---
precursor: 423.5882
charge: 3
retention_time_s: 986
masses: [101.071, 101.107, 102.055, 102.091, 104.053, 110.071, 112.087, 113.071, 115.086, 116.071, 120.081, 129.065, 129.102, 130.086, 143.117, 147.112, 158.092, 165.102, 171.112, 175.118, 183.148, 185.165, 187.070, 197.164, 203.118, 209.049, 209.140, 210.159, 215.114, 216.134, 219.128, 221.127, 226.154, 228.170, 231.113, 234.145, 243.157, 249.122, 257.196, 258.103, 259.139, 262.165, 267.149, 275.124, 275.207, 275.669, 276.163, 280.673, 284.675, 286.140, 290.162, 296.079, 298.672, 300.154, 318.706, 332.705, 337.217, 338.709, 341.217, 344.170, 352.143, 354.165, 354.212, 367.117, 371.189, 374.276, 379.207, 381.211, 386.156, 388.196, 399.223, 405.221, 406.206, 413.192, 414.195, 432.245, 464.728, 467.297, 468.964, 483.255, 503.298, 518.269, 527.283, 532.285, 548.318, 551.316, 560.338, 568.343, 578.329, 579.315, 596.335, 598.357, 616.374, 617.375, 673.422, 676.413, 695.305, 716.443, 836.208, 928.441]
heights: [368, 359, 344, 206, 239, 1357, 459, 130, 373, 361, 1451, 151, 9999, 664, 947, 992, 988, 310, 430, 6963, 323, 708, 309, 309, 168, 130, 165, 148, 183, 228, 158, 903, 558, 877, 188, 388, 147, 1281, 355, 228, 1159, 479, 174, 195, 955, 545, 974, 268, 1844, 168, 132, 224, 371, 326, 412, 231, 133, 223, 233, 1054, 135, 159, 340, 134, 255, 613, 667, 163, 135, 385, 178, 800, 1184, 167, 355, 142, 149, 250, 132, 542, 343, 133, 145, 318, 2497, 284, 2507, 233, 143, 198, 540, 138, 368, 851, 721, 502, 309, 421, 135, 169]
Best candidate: PKQELLGEVKK
Estimated confidence: very strong, 99%
PTMs: none
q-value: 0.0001
Protein: RNA polymerase sigma factor SigA (rpoD, A0A0K2G9K6)
Residues: 2-12
Taxon: Nitrospira moscoviensis
Peak labels: y1 +K (147.112), y2 +K (275.207), y3 +V (374.276), y5 +GE (560.338), y5++ (280.673), y6 +L (673.422), y6++ (337.217), b2 +PK (226.154), b3 +Q (354.212), b4 +E (483.255), b5 +L (596.335), b5++ (298.672), y1-H2O (129.102), y1-NH3 (130.086), y2-H2O (257.196), y4-H2O++ (243.157), b5-H2O (578.329), b5-NH3 (579.315), b5-NH3++ (290.162), a5 (568.343), imm. Q (101.071), imm. K (101.107), imm. E (102.055)

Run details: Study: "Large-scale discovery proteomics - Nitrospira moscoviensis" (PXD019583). Taxonomy: Nitrospira moscoviensis. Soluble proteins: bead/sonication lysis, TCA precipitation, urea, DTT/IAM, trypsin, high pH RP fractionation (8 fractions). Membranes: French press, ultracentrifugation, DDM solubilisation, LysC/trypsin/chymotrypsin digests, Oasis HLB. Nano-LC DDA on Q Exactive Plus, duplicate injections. The sample: run type: fraction series; strain: M-1; genome: NZ_CP011801.1; material: cells; medium: NOB mineral salts medium with nitrite; setting: membrane bioreactor, steady state; extract: soluble protein fraction, high pH reversed-phase fractionated; fraction: high pH fraction 4. The digest was prepared with trypsin.